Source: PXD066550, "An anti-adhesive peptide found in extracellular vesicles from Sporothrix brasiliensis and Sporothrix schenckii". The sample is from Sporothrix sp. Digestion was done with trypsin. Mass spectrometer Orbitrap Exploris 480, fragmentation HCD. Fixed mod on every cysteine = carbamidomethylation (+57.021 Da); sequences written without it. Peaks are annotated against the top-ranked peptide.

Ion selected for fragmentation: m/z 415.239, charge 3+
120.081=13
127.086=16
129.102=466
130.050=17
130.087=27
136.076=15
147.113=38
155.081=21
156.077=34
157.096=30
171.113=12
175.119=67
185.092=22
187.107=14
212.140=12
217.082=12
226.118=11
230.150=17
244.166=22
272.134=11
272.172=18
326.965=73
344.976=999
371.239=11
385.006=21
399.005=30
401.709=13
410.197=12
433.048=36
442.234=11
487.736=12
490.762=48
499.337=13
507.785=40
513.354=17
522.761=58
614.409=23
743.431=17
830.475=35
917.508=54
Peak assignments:
147.113 y1 +K
244.166 y2 +P
513.354 y4 +IR
614.409 y5 +T
743.431 y6 +E
830.475 y7 +S
917.508 y8 +S
507.785 y9(2+) +P
230.150 b2 +TK
129.102 y1-18
130.087 y1-17
212.140 b2-18
Proposed peptide: TKPSSETIRPK, probability 0.90
Mods: none
Bonds covered: 8 of 10
Protein match: Vacuolar inheritance and morphology protein (VAC7, A0ABP0CZ95)
Precursor neutral mass: 1242.695 Da
Residues whose order the peaks leave open: T1-K2, I8-R9